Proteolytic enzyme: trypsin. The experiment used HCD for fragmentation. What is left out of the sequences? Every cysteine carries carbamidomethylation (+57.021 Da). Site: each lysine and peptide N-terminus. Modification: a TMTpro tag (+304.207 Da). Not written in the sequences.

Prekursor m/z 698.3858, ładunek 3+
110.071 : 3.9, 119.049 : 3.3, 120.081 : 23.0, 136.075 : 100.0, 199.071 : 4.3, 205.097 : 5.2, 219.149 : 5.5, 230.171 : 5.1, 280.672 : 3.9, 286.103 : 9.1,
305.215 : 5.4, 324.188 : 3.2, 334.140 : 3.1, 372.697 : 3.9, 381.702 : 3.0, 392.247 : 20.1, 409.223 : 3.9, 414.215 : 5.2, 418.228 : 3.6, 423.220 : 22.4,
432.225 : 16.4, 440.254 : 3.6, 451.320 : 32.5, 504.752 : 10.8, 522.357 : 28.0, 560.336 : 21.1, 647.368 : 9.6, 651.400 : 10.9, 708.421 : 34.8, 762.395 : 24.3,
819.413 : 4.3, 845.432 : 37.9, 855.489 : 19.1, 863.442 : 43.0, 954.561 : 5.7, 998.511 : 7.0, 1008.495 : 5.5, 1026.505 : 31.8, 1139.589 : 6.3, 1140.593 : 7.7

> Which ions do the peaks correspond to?
imm Y at 136.075 | b6+ at 863.442 | b6-H2O+ at 845.432 | y4+ at 708.421 | y1+ at 451.320 | b7+ at 1026.505 | y2+ at 522.357 | b5+ at 762.395 | imm F at 120.081 | b3+ at 560.336 | b1+ at 392.247 | y5+ at 855.489 | y3+ at 651.400 | b4+ at 647.368 | b8+ isotope at 1140.593 | a7+ at 998.511 | b8+ at 1139.589 | y6+ at 954.561 | b7-H2O+ at 1008.495 | whole tag at 305.215 | internal FG at 205.097 | internal FGE at 334.140

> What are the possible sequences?
SPASDTYIVFGEAK
Certainty: very strong, 99%
Also possible: nothing close

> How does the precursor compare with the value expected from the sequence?
Calculated m/z 698.3852 implies an error of +0.9 ppm.

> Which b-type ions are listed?
b1, b3, b4, b5, b6, b7 and b8.

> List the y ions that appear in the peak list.
y1, y2, y3, y4, y5 and y6.

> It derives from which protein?
Nascent polypeptide-associated complex subunit alpha (NACA, Q13765), residues 114 to 127.